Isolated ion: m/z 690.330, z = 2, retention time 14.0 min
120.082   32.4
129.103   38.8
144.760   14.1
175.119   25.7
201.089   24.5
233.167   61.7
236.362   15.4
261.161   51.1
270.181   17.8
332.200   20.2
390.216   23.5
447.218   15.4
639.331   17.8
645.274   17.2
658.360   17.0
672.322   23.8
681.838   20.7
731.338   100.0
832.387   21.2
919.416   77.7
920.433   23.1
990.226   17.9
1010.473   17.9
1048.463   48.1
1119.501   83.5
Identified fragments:
y6 731.338
y10 1119.501
y8 919.416
a2 233.167
b2 261.161
y9 1048.463
immonium F 120.082
y1 175.119
AE internal 201.089
y3 390.216
y7 832.387
b3 332.200
Ranking:
1. LFAESTPEDSQR: confident
Monoisotopic mass: 1378.6365 Da; Share of listed intensity explained: 69%; Bond coverage: 7 of 11; Observed mass: 1378.645 Da; Residues the ladder does not order: L1-F2, P7-D9, S10-Q11

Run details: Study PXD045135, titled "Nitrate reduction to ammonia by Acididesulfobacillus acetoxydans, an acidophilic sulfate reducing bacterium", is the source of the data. The sample under study is from Acididesulfobacillus acetoxydans. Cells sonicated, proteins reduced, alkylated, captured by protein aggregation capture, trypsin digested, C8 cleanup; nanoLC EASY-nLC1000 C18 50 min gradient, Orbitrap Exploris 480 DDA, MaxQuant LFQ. Sample conditions: strain: DSM 29876; material: cells; medium: anoxic basal medium with glycerol and yeast extract; time: mid-exponential phase; treatment: nitrate as electron acceptor (20 mM nitrate). Digested with trypsin. Acquired on Orbitrap Exploris 480 with HCD.